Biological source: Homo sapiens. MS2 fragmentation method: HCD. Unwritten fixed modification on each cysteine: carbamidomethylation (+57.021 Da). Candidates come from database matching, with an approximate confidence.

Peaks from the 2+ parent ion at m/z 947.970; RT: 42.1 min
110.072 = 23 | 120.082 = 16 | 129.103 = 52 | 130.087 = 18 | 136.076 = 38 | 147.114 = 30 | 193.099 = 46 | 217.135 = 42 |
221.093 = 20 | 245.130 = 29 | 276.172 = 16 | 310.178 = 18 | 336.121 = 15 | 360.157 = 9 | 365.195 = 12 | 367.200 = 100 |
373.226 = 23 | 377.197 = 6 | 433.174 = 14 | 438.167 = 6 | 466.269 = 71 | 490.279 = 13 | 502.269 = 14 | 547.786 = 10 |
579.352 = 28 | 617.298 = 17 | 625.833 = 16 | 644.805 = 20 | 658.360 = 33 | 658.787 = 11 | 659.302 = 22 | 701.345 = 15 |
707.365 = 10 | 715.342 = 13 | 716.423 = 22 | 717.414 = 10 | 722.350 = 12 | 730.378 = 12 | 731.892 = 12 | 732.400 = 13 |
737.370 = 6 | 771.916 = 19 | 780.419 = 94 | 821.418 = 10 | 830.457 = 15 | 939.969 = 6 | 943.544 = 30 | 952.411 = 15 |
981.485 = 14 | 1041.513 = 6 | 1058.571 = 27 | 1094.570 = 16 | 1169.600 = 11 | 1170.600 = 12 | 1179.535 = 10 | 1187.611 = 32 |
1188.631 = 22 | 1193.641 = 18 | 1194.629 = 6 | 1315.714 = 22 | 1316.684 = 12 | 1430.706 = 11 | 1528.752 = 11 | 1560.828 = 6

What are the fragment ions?
* 367.200 = y3
* 780.419 = y13²⁺
* 466.269 = y4
* 129.103 = y1-H2O
* 193.099 = a2
* 217.135 = internal PF-CO
* 136.076 = Imm-Y
* 658.360 = y11²⁺
* 1187.611 = y10
* 943.544 = y8
* 147.114 = y1
* 245.130 = internal PF
* 579.352 = y5
* 1058.571 = y9
* 373.226 = internal PFK
* 110.072 = Imm-H
* 1315.714 = y11
* 221.093 = b2
* 130.087 = y1-NH3
* 310.178 = y2
* 617.298 = internal PFKED
* 276.172 = internal FK
* 120.082 = Imm-F
* 830.457 = y7
* 336.121 = b3
* 952.411 = b8
* 433.174 = b4
* 502.269 = internal PFKE
* 732.400 = y12²⁺+i
* 715.342 = b12²⁺
* 1170.600 = y10-H2O+i
* 365.195 = internal LNH
* 731.892 = y12²⁺
* 730.378 = internal PFKEDL
* 1528.752 = b13
* 1169.600 = y10-H2O
* 1179.535 = b10
* 360.157 = internal DPF

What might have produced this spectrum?
1. GYDPFKEDLNHLVGYK [fairly confident]

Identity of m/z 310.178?
m/z 310.178: y2, the last 2 residues (YK), charge 1+.